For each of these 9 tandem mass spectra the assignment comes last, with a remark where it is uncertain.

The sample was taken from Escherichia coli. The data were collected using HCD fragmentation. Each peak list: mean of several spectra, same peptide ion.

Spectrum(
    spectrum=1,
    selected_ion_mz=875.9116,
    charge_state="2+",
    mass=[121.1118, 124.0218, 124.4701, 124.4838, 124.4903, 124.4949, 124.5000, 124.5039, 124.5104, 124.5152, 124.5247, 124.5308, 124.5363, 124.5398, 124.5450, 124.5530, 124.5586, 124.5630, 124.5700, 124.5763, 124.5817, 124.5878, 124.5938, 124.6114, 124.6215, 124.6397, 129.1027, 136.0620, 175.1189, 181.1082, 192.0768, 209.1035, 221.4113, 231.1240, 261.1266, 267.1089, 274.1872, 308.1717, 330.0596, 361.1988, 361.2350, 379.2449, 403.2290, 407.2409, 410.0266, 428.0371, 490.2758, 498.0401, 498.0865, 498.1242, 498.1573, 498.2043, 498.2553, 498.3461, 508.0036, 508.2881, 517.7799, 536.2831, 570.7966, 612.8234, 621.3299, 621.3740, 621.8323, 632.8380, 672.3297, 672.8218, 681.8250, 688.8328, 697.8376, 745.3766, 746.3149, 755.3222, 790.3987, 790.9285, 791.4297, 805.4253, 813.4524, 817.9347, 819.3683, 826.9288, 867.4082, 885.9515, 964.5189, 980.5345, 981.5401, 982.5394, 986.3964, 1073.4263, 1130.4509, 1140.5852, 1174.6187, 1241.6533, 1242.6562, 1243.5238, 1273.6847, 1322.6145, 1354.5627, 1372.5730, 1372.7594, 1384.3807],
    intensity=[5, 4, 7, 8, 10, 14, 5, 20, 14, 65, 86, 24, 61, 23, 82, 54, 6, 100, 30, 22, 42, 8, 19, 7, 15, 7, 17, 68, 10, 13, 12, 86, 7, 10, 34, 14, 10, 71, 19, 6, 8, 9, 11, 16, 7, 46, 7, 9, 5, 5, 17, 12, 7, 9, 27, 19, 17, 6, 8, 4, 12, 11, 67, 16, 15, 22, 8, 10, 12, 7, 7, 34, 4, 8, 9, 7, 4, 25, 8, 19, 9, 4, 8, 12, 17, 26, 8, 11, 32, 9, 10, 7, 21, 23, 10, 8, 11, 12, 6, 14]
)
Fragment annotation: {"175.1189": "y1", "274.1872": "y2", "403.2290": "y3", "672.3297": "y6", "986.3964": "y8", "1073.4263": "y9", "1130.4509": "y10", "1243.5238": "y11", "1372.5730": "y12", "755.3222": "y13²⁺", "819.3683": "y14²⁺", "379.2449": "b3", "508.2881": "b4", "621.3740": "b5", "1354.5627": "y12-H2O", "746.3149": "y13-H2O²⁺", "361.2350": "b3-H2O", "490.2758": "b4-H2O", "826.9288": "prec-H3PO4²⁺"}
Hits:
1) IKHEIGSAY[Phospho]PGDEVR - 0.90

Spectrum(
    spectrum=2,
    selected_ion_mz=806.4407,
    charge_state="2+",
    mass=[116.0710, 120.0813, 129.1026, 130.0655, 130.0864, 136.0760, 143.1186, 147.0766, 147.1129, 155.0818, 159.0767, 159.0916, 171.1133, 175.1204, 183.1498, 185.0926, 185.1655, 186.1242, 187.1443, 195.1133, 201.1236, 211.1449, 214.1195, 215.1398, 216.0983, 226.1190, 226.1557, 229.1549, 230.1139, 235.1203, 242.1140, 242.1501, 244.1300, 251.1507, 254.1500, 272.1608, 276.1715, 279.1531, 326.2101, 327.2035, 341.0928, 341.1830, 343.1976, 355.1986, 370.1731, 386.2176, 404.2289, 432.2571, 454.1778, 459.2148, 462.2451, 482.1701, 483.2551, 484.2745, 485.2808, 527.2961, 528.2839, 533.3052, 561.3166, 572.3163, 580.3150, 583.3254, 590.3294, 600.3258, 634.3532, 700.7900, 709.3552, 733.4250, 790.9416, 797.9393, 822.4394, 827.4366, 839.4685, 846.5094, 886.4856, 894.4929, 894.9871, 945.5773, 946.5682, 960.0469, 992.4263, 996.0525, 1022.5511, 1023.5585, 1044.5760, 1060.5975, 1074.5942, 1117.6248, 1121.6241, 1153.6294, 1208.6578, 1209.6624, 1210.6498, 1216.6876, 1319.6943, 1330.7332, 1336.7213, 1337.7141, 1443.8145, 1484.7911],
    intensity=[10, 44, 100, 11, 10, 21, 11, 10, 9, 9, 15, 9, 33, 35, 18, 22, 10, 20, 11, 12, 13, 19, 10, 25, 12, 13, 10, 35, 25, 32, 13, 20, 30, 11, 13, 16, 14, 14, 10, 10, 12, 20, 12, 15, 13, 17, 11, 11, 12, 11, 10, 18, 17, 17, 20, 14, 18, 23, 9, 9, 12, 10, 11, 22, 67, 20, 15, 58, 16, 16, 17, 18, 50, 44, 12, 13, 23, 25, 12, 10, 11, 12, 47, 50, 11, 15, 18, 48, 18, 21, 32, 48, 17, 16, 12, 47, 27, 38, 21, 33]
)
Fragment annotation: {"175.1204": "y1", "580.3150": "y4", "709.3552": "y5", "822.4394": "y6", "1022.5511": "y8", "1121.6241": "y9", "561.3166": "y9²⁺", "1208.6578": "y10", "1336.7213": "y11", "276.1715": "b2", "404.2289": "b3", "590.3294": "b5", "1319.6943": "y11-NH3", "386.2176": "b3-H2O", "572.3163": "b5-H2O", "797.9393": "prec-NH3²⁺", "120.0813": "F immonium", "136.0760": "Y immonium", "1023.5585": "y8 iso1", "1209.6624": "y10 iso1", "1210.6498": "y10 iso2", "1337.7141": "y11 iso1"}
Hits:
1) KFQSVSLLEEYLR - 0.99

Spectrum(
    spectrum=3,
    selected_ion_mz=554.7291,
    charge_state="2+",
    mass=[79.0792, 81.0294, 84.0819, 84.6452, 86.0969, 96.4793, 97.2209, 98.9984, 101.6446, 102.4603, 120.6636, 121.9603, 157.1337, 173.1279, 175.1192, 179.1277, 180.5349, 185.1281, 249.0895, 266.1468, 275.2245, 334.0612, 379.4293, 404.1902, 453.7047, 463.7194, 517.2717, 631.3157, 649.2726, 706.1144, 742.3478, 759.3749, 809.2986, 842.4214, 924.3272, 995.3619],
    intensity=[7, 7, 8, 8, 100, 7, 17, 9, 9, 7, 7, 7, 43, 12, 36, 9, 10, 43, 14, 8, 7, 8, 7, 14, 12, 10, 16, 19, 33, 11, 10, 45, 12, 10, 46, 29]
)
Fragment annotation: {"649.2726": "y6", "809.2986": "y7", "924.3272": "y8", "995.3619": "y9", "185.1281": "b2", "157.1337": "a2", "86.0969": "L/I immonium"}
Hits:
1) IADC[Carbamidomethyl]GC[Carbamidomethyl]EGRA - 0.90

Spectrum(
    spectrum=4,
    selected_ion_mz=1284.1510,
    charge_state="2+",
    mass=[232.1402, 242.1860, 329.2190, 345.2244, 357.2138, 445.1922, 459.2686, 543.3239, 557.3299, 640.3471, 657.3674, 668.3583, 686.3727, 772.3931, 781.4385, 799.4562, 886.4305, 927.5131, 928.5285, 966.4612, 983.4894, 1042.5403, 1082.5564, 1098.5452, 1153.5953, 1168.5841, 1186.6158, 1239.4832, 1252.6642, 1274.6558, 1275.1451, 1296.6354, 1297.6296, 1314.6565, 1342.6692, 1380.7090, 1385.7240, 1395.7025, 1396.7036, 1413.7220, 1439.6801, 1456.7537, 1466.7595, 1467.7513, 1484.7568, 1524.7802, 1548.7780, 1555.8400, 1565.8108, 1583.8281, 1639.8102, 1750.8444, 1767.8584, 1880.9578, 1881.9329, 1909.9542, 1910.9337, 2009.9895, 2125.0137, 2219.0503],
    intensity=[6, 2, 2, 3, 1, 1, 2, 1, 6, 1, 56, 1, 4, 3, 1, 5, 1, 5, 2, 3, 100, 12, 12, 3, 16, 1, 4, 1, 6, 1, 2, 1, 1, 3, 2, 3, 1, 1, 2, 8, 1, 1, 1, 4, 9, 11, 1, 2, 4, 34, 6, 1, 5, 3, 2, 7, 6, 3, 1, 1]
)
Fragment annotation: {"232.1402": "y2", "345.2244": "y3", "459.2686": "y4", "657.3674": "y6", "772.3931": "y7", "886.4305": "y8", "983.4894": "y9", "1082.5564": "y10", "1153.5953": "y11", "1252.6642": "y12", "1467.7513": "y14", "1524.7802": "y15", "1639.8102": "y16", "1881.9329": "y18", "242.1860": "b2", "329.2190": "b3", "557.3299": "b5", "686.3727": "b6", "799.4562": "b7", "1910.9337": "b18", "1168.5841": "b22²⁺", "640.3471": "y6-NH3", "966.4612": "y9-NH3", "1750.8444": "y17-H2O", "668.3583": "b6-H2O", "781.4385": "b7-H2O", "1297.6296": "b12-H2O", "1396.7036": "b13-H2O", "1275.1451": "prec-H2O²⁺", "445.1922": "int. SLDE"}
Hits:
1) IKSLDELQ[Deamidated]DGSQVAVPNDPTNLGR - 0.80
2) IKSLDELQDGSQVAVPN[Deamidated]DPTNLGR - 0.15
Same sequence; the site is what is uncertain.

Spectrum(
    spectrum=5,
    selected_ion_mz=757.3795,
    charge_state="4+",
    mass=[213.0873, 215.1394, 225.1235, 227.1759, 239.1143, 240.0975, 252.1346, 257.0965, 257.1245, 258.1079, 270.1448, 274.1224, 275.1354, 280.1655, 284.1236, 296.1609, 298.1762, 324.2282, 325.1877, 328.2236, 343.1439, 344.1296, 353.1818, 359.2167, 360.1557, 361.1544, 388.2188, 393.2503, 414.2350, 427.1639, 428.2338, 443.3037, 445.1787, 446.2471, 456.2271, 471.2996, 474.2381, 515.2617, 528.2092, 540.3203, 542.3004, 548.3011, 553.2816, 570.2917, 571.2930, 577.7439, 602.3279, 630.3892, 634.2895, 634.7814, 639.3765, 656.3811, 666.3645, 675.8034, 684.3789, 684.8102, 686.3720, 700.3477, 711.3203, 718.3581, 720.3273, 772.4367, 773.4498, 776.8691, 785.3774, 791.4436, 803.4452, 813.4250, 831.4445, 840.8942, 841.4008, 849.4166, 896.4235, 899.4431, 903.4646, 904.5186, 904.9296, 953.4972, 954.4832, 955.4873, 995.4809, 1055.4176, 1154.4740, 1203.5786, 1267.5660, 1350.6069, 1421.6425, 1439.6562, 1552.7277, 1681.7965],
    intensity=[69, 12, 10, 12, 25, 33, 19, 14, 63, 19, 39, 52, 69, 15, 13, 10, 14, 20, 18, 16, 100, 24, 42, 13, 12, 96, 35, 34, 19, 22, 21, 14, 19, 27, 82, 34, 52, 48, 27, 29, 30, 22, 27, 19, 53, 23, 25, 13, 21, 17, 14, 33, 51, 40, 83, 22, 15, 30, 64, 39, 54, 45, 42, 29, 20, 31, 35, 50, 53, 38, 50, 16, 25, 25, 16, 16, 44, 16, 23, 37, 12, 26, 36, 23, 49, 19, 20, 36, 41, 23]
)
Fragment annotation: {"275.1354": "y3", "388.2188": "y4", "274.1224": "b2", "361.1544": "b3", "474.2381": "b4", "571.2930": "b5", "684.3789": "b6", "831.4445": "b7", "257.1245": "y3-H2O", "258.1079": "y3-NH3", "343.1439": "b3-H2O", "456.2271": "b4-H2O", "553.2816": "b5-H2O", "666.3645": "b6-H2O", "446.2471": "a4", "656.3811": "a6", "803.4452": "a7", "280.1655": "int. SLP-H2O", "298.1762": "int. SLP", "324.2282": "int. LPL", "344.1296": "int. PDM", "360.1557": "int. FPD", "414.2350": "int. TALQ", "445.1787": "int. PDMT", "471.2996": "int. LPLF", "570.2917": "int. PLFPD"}
Hits:
1) IC[Carbamidomethyl]SLPLFPDMTTADADHVITALQQLAGQ - 0.90

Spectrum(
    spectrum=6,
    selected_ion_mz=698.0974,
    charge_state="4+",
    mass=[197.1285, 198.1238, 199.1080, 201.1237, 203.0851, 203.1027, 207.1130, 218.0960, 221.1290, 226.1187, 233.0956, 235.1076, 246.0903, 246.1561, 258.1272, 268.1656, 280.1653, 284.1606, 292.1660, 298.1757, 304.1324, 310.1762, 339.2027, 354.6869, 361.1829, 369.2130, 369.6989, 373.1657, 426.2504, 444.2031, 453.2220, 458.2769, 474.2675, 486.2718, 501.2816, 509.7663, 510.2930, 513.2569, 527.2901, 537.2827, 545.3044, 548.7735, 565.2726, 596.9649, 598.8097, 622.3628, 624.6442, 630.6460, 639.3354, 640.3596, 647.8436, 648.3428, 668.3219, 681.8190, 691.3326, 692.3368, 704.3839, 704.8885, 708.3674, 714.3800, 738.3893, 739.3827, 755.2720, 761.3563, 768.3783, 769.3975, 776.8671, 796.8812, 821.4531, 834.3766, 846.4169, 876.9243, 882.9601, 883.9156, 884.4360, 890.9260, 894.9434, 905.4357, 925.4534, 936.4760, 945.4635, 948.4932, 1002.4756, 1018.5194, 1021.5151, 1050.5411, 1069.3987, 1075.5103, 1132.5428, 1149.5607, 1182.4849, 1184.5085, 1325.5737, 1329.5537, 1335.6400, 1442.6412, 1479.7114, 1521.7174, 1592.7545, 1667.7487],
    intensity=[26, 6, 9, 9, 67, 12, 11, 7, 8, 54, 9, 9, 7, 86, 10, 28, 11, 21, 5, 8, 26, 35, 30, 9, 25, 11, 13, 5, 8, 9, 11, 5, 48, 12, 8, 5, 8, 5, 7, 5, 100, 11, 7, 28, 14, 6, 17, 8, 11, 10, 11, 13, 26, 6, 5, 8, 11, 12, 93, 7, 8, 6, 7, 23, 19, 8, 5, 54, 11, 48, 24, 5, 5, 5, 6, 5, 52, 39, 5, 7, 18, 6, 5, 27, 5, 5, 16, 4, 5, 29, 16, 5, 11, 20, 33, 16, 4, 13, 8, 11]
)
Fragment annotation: {"310.1762": "y2", "510.2930": "y4", "639.3354": "y5", "768.3783": "y6", "905.4357": "y7", "453.2220": "y7²⁺", "1018.5194": "y8", "509.7663": "y8²⁺", "1149.5607": "y9", "1335.6400": "y10", "668.3219": "y10²⁺", "1521.7174": "y11", "761.3563": "y11²⁺", "1592.7545": "y12", "796.8812": "y12²⁺", "846.4169": "y13²⁺", "894.9434": "y14²⁺", "596.9649": "y14³⁺", "945.4635": "y15²⁺", "630.6460": "y15³⁺", "292.1660": "y2-H2O", "1132.5428": "y9-NH3", "201.1237": "a2", "268.1656": "int. PVA", "280.1653": "int. TPV-H2O", "298.1757": "int. TPV", "369.2130": "int. TPVA", "444.2031": "int. AWW"}
Hits:
1) IDLN[Deamidated]PKAM[Oxidation]TPVAWWMLHEETVYK - 0.99

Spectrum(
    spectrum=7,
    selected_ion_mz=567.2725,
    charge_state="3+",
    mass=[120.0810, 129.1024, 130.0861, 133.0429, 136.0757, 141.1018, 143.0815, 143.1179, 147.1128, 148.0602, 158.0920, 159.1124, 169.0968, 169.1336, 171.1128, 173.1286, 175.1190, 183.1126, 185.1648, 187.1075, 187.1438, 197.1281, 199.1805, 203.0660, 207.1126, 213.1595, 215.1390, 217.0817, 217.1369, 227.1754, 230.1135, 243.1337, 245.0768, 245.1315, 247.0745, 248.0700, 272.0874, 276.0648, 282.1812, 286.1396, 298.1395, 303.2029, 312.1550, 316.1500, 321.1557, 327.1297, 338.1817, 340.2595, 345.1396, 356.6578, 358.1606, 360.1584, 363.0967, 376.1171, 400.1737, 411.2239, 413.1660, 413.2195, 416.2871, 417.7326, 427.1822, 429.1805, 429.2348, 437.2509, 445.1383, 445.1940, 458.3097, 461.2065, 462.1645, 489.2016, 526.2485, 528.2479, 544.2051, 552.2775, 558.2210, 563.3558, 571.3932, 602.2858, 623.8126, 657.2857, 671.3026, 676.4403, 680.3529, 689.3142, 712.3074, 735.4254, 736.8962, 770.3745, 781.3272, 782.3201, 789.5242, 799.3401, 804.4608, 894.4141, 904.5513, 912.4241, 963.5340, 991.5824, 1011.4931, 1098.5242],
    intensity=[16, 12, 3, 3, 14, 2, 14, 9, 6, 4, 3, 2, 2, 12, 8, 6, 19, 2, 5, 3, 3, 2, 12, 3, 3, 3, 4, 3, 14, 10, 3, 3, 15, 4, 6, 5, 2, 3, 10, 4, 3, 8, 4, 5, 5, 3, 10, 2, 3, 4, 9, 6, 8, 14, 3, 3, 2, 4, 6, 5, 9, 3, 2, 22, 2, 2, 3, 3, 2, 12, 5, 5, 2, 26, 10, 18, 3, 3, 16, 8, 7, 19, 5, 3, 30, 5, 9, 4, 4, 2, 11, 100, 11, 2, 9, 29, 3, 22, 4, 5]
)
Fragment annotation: {"175.1190": "y1", "338.1817": "y2", "437.2509": "y3", "552.2775": "y4", "712.3074": "y5", "356.6578": "y5²⁺", "799.3401": "y6", "400.1737": "y6²⁺", "912.4241": "y7", "1011.4931": "y8", "1098.5242": "y9", "245.1315": "b2", "360.1584": "b3", "489.2016": "b4", "602.2858": "b5", "689.3142": "b6", "158.0920": "y1-NH3", "321.1557": "y2-NH3", "781.3272": "y6-H2O", "782.3201": "y6-NH3", "894.4141": "y7-H2O", "671.3026": "b6-H2O", "770.3745": "b7-H2O", "217.1369": "a2", "461.2065": "a4", "159.1124": "int. SV-CO", "169.0968": "int. SV-H2O", "185.1648": "int. VI-CO", "187.1075": "int. SV", "213.1595": "int. VI", "215.1390": "int. EL-CO", "217.0817": "int. DE-CO", "243.1337": "int. EL", "245.0768": "int. DE", "247.0745": "int. MD", "248.0700": "int. SC[Carbamidomethyl]", "276.0648": "int. C[Carbamidomethyl]D", "358.1606": "int. DEL", "363.0967": "int. SC[Carbamidomethyl]D", "376.1171": "int. MDE", "429.2348": "int. ELSV", "445.1940": "int. DELS", "462.1645": "int. SC[Carbamidomethyl]DV", "133.0429": "C(cam) immonium", "136.0757": "Y immonium"}
Hits:
1) IMDELSVISC[Carbamidomethyl]DVYR - 0.99

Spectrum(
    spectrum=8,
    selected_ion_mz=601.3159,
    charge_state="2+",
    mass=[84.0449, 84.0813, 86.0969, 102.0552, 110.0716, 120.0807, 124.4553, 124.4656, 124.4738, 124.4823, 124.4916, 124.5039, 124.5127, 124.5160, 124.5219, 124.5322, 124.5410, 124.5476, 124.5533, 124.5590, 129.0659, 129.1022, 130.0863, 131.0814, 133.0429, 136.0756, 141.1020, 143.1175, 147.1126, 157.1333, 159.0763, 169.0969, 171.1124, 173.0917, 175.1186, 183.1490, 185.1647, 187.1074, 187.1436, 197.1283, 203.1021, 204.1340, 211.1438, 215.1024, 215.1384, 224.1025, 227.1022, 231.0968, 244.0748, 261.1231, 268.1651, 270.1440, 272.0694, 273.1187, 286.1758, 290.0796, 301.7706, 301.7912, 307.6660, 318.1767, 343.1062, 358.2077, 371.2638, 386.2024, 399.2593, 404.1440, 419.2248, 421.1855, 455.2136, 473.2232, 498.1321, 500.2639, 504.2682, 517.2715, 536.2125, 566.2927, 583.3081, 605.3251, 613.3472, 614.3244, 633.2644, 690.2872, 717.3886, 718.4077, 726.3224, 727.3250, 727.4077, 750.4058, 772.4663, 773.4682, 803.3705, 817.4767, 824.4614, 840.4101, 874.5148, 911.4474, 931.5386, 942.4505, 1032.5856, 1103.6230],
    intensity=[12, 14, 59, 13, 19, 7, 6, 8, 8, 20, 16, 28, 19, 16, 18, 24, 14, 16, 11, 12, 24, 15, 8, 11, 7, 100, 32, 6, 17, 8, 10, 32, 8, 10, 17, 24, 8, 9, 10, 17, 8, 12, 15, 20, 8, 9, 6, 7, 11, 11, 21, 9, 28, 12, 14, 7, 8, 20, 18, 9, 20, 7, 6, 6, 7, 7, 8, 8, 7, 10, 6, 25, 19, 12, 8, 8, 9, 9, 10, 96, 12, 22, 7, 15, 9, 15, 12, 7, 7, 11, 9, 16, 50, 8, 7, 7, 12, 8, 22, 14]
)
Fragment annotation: {"147.1126": "y1", "204.1340": "y2", "421.1855": "y4", "536.2125": "y5", "633.2644": "y6", "690.2872": "y7", "803.3705": "y8", "215.1384": "b2", "286.1758": "b3", "399.2593": "b4", "129.1022": "y1-H2O", "130.0863": "y1-NH3", "187.1074": "y2-NH3", "197.1283": "b2-H2O", "268.1651": "b3-H2O", "187.1436": "a2", "371.2638": "a4", "84.0813": "K-NH3 immonium", "86.0969": "L/I immonium", "133.0429": "C(cam) immonium"}
Hits:
1) ITALIGPN[Deamidated]GC[Carbamidomethyl]GK - 0.99

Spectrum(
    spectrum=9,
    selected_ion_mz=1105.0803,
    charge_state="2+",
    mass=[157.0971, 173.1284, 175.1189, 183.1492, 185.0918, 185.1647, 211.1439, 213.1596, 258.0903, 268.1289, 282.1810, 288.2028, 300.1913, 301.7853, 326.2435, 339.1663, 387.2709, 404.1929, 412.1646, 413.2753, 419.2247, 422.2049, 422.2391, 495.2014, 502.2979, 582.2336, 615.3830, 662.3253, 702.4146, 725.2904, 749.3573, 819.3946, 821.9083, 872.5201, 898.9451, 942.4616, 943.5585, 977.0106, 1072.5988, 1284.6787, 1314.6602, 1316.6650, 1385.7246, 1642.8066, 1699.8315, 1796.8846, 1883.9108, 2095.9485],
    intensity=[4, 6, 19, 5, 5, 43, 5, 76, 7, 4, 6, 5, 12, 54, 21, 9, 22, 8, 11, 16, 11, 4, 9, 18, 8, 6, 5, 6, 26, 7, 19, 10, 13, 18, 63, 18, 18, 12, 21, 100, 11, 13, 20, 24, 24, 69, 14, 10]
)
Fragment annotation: {"175.1189": "y1", "288.2028": "y2", "387.2709": "y3", "502.2979": "y4", "615.3830": "y5", "702.4146": "y6", "872.5201": "y8", "943.5585": "y9", "1072.5988": "y10", "1284.6787": "y12", "1385.7246": "y13", "1642.8066": "y15", "821.9083": "y15²⁺", "1699.8315": "y16", "1796.8846": "y17", "898.9451": "y17²⁺", "1883.9108": "y18", "942.4616": "y18²⁺", "213.1596": "b2", "326.2435": "b3", "413.2753": "b4", "185.1647": "a2", "157.0971": "int. SP-CO", "185.0918": "int. SP", "258.0903": "int. PC[Carbamidomethyl]", "282.1810": "int. VIS-H2O", "300.1913": "int. VIS", "339.1663": "int. SPGP", "412.1646": "int. PGPC[Carbamidomethyl]"}
Hits:
1) IVISPGPC[Carbamidomethyl]TPDEAGISLDVIR - 0.99